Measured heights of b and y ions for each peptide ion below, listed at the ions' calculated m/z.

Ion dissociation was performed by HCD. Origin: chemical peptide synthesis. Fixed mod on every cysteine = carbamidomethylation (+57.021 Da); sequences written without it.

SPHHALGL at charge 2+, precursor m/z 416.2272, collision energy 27
189.123 = 100 (y2),
530.247 = 48 (b5),
350.680 = 45 (b7^2),
372.711 = 40 (y7^2),
132.102 = 38 (y1),
643.331 = 37 (b6),
324.185 = 35 (y6^2),
322.169 = 26 (b6^2),
700.353 = 23 (b7),
647.362 = 20 (y6),
185.092 = 17 (b2),
265.627 = 17 (b5^2),
302.207 = 10 (y3),
510.303 = 8 (y5),
230.109 = 3 (b4^2),
744.415 = 2 (y7)

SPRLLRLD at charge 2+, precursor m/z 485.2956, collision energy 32
362.235 = 100 (b6^2),
629.398 = 46 (y5),
418.777 = 22 (b7^2),
516.314 = 22 (y4),
441.780 = 18 (y7^2),
247.129 = 16 (y2),
567.361 = 16 (b5),
393.253 = 13 (y6^2),
403.230 = 11 (y3),
454.277 = 10 (b4),
134.045 = 9 (y1),
341.193 = 9 (b3),
185.092 = 8 (b2)

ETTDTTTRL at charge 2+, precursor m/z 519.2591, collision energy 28
591.346 = 100 (y5),
807.421 = 92 (y7),
490.298 = 88 (y4),
706.373 = 77 (y6),
389.251 = 36 (y3),
231.098 = 19 (b2),
288.203 = 12 (y2),
404.214 = 8 (y7^2),
908.468 = 6 (y8),
132.102 = 3 (y1),
454.738 = 3 (y8^2),
296.177 = 1 (y5^2),
447.172 = 1 (b4),
548.220 = 1 (b5)

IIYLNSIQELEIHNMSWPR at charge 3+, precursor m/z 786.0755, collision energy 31
927.425 = 100 (y7),
227.175 = 79 (b2),
1065.526 = 41 (y17^2),
390.239 = 36 (b3),
272.172 = 31 (y2),
1040.509 = 29 (y8),
790.366 = 28 (y6),
870.430 = 27 (y14^2),
1169.552 = 26 (y9),
983.994 = 22 (y16^2),
1539.737 = 22 (y12),
770.372 = 21 (y12^2),
1282.636 = 20 (y10),
1411.679 = 20 (y11),
826.914 = 18 (y13^2),
545.283 = 16 (y4),
676.324 = 14 (y5),
458.251 = 9 (y3),
464.216 = 9 (y7^2),
175.119 = 8 (y1),
706.343 = 8 (y11^2),
641.822 = 6 (y10^2),
1122.068 = 5 (y18^2),
585.280 = 4 (y9^2),
520.758 = 3 (y8^2),
1074.583 = 3 (b9),
1652.821 = 3 (y13),
503.323 = 2 (b4),
704.398 = 2 (b6),
1853.896 = 2 (y15)